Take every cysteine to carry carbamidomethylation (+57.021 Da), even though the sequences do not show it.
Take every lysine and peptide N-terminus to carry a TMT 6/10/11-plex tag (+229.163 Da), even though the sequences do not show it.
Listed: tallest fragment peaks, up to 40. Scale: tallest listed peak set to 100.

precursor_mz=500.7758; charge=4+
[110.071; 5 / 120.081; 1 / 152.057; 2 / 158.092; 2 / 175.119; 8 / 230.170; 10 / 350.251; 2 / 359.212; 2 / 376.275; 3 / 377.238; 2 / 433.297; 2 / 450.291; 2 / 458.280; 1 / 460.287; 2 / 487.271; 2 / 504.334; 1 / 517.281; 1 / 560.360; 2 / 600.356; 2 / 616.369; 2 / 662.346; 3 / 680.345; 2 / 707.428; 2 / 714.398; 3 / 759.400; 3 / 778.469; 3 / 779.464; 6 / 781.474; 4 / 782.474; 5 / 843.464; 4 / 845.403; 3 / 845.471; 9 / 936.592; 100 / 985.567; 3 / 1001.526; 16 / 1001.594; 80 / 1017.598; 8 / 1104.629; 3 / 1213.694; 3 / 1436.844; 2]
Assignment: LDKSDSHPSDALTR 0.90
Modified residues: only the fixed ones | Precursor error: +0.0 ppm | Intensity explained: 15% | Bonds covered: 7 of 13 | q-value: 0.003 | Protein: Very long-chain specific acyl-CoA dehydrogenase, mitochondrial (ACADVL, P49748) | Organism: Homo sapiens | Neutral mass: 1999.074 Da | Order taken from the database: L1-D2, K3-D5, S9-D10, A11-T13
Peak annotations:
230.170  whole tag
1017.598  b5
175.119  y1
110.071  imm H
759.400  y7
662.346  y6
1104.629  b6
460.287  y4
158.092  y1-NH3
458.280  b2

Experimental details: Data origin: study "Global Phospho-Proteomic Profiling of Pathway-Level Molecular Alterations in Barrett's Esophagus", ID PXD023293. The material is from Homo sapiens. The sample: material: esophageal biopsy; multiplexed: Barrett's esophagus, paired adjacent normal and non-Barrett's control biopsies. Peptides were generated by digestion with trypsin. The instrument used was Q Exactive HF-X. Peaks come from MaxQuant's processed lists, in which most multiply charged fragments are given as 1+.